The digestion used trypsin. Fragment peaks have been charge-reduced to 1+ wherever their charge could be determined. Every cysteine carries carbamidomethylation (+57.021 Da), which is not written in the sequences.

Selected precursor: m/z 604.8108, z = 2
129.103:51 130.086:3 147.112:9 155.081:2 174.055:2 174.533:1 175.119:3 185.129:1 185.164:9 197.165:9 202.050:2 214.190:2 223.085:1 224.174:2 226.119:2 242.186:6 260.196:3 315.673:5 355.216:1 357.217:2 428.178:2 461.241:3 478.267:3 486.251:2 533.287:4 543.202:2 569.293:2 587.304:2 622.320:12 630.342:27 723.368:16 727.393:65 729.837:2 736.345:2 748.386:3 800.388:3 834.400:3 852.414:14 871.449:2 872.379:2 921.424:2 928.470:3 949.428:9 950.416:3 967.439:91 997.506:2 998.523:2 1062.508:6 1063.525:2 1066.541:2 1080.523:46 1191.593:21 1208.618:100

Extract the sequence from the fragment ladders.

Precursor m/z = 604.8108, charge = 2+, neutral mass = 1207.607 Da.

From the C-terminus, the y series, with water plus one proton (19.018) as its origin:
y1 147.112: +128.094 = K
y2 260.196: +113.084 = L/I
y? 478.267: +218.071 = maybe A + M(+15.99), or M + S; order not shown
y? 622.320: +144.053 = maybe G + S; order not shown
y? 723.368: +101.048 = T
y? 852.414: +129.046 = E
y? 967.439: +115.025 = D
y? 1080.523: +113.084 = L/I
MH+ - last y ion: 128.09 = K

b series | from N-terminus | start H+ (1.007):
b2 242.186: +241.179 = maybe K + L/I; order not shown
b3 357.217: +115.031 = D
b4 486.251: +129.034 = E
b5 587.304: +101.053 = T
b? 949.428: +362.124 = an open gap
b? 1062.508: +113.080 = L/I
Beyond the last b ion, up to the whole peptide (MH+, less water): 128.10 = K

That gives KLDET[144.053 Da][218.071 Da]LK; these steps do not settle the rest. L is written for L/I.

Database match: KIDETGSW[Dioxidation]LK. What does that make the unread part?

The gap of 144.053 is GS, calculated 144.053.
The gap of 218.071 is W[Dioxidation], calculated 218.069.
Total: 1207.608 Da calculated, 1207.607 Da from the precursor.

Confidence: fairly confident, 90%
Peak assignments: y1 at 147.112, y2 at 260.196, y3 at 478.267, y5 at 622.320, y6 at 723.368, y7 at 852.414, y8 at 967.439, y9 at 1080.523, b2 at 242.186, b3 at 357.217, b4 at 486.251, b5 at 587.304, b8 at 949.428, b9 at 1062.508, y1-H2O at 129.103, y1-NH3 at 130.086, y3-NH3 at 461.241, y7-H2O at 834.400, y8-NH3 at 950.416, b2-H2O at 224.174, b5-H2O at 569.293, a2 at 214.190, parent at 1208.618